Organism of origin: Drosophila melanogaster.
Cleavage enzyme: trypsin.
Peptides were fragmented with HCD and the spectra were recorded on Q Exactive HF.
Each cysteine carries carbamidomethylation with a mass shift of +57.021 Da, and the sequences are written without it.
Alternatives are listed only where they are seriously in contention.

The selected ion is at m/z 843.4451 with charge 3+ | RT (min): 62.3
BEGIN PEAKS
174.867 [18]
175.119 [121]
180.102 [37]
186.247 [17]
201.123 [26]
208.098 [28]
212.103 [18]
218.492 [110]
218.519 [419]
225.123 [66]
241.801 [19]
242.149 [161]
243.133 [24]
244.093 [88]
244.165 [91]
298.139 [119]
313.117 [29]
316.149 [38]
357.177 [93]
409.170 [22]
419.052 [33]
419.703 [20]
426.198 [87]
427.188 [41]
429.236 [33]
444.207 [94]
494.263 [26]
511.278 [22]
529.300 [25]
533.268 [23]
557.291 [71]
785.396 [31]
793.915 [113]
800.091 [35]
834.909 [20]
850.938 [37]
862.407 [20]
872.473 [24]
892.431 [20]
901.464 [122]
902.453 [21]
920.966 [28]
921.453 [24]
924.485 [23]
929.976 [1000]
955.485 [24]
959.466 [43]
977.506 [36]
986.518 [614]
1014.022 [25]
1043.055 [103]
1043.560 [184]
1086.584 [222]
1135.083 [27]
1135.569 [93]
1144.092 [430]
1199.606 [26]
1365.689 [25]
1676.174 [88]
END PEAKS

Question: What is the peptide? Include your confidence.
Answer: {"LQDSLIGTNPGLGFRPLSEQTER": 0.99}

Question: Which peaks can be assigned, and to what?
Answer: [(175.119, "y1"), (201.123, "internal SL"), (212.103, "internal NP"), (225.123, "b2-NH3"), (242.149, "b2"), (244.093, "internal QD"), (298.139, "internal DSL-H2O"), (316.149, "internal DSL"), (357.177, "b3"), (426.198, "b4-H2O"), (427.188, "b4-NH3"), (429.236, "internal DSLI"), (444.207, "b4"), (529.300, "a5"), (533.268, "y4"), (557.291, "b5"), (785.396, "y14-NH3++"), (793.915, "y14++"), (850.938, "y15++"), (901.464, "y16++"), (920.966, "y17-H2O++"), (921.453, "y17-NH3++"), (924.485, "b9-H2O"), (929.976, "y17++"), (959.466, "y8"), (977.506, "y18-H2O++"), (986.518, "y18++"), (1043.055, "y19++"), (1043.560, "y19++ iso1"), (1086.584, "y20++"), (1135.083, "y21-H2O++"), (1135.569, "y21-NH3++"), (1144.092, "y21++"), (1199.606, "y22-NH3++")]

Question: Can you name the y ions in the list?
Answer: y1, y4, y8, y14, y15, y16, y17, y18, y19, y20 and y21.

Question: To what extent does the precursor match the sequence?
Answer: Using the theoretical m/z of 843.4416, one obtains an error of +4.1 ppm.

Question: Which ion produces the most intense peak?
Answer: m/z 929.976 is assigned as y17++, that is, the last 17 residues (GTNPGLGFRPLSEQTER), charge 2+.

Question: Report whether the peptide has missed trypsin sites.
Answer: None were missed.